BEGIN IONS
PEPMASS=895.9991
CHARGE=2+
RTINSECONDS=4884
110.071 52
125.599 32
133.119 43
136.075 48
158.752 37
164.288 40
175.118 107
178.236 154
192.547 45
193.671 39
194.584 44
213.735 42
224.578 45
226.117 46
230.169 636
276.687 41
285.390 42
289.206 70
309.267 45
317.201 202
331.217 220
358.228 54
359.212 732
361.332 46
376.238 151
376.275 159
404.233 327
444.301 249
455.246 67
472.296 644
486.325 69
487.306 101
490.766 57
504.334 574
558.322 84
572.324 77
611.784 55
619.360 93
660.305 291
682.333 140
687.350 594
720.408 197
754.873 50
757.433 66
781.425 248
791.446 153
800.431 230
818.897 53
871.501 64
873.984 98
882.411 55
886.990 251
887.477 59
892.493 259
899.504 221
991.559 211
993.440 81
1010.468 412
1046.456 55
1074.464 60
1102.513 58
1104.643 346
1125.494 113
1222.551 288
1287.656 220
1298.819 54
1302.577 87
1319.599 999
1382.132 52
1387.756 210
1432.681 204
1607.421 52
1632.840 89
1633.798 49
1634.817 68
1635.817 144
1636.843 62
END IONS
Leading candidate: (+229.16)-SSPADLVTATDQK(+229.16) (99%)
Mods: a TMT 6/10/11-plex tag on the N-terminus and a TMT 6/10/11-plex tag on K13
Elemental formula: C71[13C]8H133N17[15N]2O27
Precursor error: +0.5 ppm
Explained intensity: 44%
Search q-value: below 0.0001
Protein match: Inositol-1-monophosphatase (IMPA1, A0ABI7W7E2)
Position in protein: 77-89
Taxon: Felis catus
Measured neutral mass: 1789.984 Da
Residues whose order the peaks leave open: P3-A4
Ions assigned:
mz,ion
230.17,whole tag
687.35,b5
504.33,y2
1104.64,y8
404.23,b2
892.49,y6
886.99,precursor-18(2+)
800.43,b6
899.50,b7
1287.66,b11
991.56,y7
1387.76,y11
317.20,b1
720.41,y4
376.28,y1
791.45,y5
376.24,a2
487.31,y2-17
619.36,y3
572.32,b4
289.21,a1
486.33,y2-18
871.50,a7
887.48,precursor-17(2+)

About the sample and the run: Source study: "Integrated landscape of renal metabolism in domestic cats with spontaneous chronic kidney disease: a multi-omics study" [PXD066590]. Sample: Felis catus. Sample conditions: material: kidney cortex. Digested with trypsin. Instrument | Orbitrap Fusion Lumos.